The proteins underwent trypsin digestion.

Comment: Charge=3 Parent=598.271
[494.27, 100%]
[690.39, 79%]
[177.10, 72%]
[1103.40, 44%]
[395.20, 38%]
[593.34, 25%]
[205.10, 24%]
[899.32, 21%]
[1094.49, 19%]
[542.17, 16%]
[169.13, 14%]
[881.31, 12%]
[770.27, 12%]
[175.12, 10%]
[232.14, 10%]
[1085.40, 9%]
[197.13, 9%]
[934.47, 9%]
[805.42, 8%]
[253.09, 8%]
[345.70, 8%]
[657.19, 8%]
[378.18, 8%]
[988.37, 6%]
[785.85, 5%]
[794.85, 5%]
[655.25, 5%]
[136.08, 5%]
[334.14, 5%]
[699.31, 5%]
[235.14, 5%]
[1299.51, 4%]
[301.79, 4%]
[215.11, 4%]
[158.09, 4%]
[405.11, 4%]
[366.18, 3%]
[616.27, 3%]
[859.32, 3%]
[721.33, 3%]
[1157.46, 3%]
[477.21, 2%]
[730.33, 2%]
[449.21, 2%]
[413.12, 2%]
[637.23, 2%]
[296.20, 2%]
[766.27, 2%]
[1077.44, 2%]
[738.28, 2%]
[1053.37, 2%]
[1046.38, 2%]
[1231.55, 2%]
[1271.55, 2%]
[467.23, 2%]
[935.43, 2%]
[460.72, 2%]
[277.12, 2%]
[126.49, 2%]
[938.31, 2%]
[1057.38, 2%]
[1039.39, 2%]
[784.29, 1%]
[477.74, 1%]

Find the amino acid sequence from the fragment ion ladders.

The neutral mass calculated from the precursor m/z 598.271 and charge 3+ is 1791.791 Da.

The y series goes from the C-terminus, and its starting value is water plus a proton (19.018):
y1 175.12: +156.10 = R
y2 232.14: +57.02 = G
y3 395.20: +163.06 = Y
y4 494.27: +99.07 = V
y5 593.34: +99.07 = V
y6 690.39: +97.05 = P
y7 805.42: +115.03 = D
y8 934.47: +129.05 = E
y9 1094.49: +160.02 = C(+57.02)
y10 1231.55: +137.06 = H
Interval from the last y ion to the full peptide (MH+): 561.25 = a gap, not read here

Reading the b ions from the N-terminus, with a proton (1.007) as the start:
b2 205.10: +204.09 = maybe F + G; order not shown
b3 334.14: +129.04 = E
b(n) 699.31: +365.17 = a gap, not read here
b(n) 988.37: +289.06 = maybe C(+57.02) + E; order not shown
b(n) 1103.40: +115.03 = D
b(n) 1299.51: +196.11 = maybe P + V; order not shown

The complement of y 1231.55 lies 228.12 from b 334.14: maybe D + L/I, or E + V; order not shown

The steps fix [204.09 Da]E[228.12 Da]HC(+57.02)EDPVVYGR, where a mass stands for residues that they leave open.

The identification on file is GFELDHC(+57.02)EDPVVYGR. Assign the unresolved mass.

The gap of 204.09 is GF, calculated 204.090.
The gap of 228.12 is LD, calculated 228.111.
Its calculated mass is 1791.789 Da, and the precursor gives 1791.791.

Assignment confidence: 0.99
Annotated peaks:
  136.08 imm(Y)
  158.09 y1-NH3
  169.13 int(PV-CO)
  175.12 y1
  177.10 a2
  197.13 int(PV)
  205.10 b2
  215.11 y2-NH3
  232.14 y2
  253.09 int(DH)
  277.12 int(FE)
  296.20 int(PVV)
  334.14 b3
  345.70 y6++
  366.18 int(LDH)
  378.18 y3-NH3
  395.20 y3
  405.11 int(C(+57.02)ED)
  413.12 int(DHC(+57.02))
  494.27 y4
  542.17 int(DHC(+57.02)E)
  593.34 y5
  616.27 y10++
  690.39 y6
  699.31 b6
  721.33 y12-H2O++
  730.33 y12++
  785.85 y13-H2O++
  794.85 y13++
  805.42 y7
  934.47 y8
  988.37 b8
  1085.40 b9-H2O
  1094.49 y9
  1103.40 b9
  1231.55 y10
  1299.51 b11